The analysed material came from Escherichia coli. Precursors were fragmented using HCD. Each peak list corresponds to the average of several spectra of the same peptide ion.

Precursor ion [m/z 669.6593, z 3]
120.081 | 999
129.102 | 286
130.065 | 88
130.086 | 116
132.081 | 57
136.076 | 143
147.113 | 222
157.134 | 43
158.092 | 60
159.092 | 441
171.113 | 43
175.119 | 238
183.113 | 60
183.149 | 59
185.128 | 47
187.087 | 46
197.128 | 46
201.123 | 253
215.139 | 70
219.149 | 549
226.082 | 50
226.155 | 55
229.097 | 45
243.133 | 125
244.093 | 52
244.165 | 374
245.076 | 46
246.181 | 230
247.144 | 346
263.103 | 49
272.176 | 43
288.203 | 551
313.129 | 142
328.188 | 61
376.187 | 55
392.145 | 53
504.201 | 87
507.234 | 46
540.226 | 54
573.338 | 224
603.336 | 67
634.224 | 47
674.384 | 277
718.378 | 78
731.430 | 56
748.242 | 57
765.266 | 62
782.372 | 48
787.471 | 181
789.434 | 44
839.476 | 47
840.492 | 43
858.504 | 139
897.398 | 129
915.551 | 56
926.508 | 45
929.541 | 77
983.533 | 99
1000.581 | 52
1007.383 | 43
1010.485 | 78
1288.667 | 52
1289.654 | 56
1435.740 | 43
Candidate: NNM[Oxidation]GNSMLEAAALTGLDLR
Confidence in the match: 80%
Not ruled out: NNMGNSM[Oxidation]LEAAALTGLDLR (15%)
The site of the modification is ambiguous.
What each peak is, assuming the first:
288.20  y2
674.38  y6
175.12  y1
573.34  y5
787.47  y7
858.50  y8
929.54  y9
765.27  b7
158.09  y1-17
748.24  b7-17
1000.58  y10
634.22  b6
1007.38  b9
840.49  y8-18